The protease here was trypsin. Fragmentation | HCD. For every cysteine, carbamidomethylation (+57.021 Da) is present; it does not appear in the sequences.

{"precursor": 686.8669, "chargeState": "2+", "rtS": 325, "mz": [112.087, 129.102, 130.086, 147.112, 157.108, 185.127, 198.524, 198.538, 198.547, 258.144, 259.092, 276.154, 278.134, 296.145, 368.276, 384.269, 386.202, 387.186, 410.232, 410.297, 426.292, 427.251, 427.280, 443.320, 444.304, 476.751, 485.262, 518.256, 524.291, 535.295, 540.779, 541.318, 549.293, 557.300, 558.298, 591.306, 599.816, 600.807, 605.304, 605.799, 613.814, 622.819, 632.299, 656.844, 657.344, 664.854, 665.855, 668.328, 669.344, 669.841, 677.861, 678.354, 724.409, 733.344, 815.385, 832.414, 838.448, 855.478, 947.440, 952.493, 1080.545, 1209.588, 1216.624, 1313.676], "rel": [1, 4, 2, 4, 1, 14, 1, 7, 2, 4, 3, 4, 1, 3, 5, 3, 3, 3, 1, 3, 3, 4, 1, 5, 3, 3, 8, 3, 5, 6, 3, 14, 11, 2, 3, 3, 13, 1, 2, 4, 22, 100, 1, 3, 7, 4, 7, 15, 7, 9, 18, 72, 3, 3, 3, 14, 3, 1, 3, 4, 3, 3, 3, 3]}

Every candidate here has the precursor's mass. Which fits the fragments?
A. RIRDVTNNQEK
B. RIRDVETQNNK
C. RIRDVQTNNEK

A

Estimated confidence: very high, 99%
What each peak is: 112.087 [imm. R-NH3], 129.102 [y1-H2O+], 130.086 [y1-NH3+], 147.112 [y1+], 258.144 [y2-H2O+], 276.154 [y2+], 386.202 [y3-H2O+], 387.186 [y3-NH3+], 426.292 [b3+], 476.751 [b8-NH3++], 485.262 [b8++], 518.256 [y4+], 524.291 [b4-NH3+], 540.779 [b9-NH3++], 541.318 [b4+], 549.293 [b9++], 599.816 [y10-H2O++], 605.304 [b10-NH3++], 613.814 [b10++], 632.299 [y5+], 677.861 [precursor-H2O++], 678.354 [precursor-NH3++], 724.409 [b6-NH3+], 733.344 [y6+], 815.385 [y7-NH3+], 832.414 [y7+], 838.448 [b7-NH3+], 855.478 [b7+], 947.440 [y8+], 952.493 [b8-NH3+], 1080.545 [b9-NH3+], 1209.588 [b10-NH3+], 1216.624 [y10+]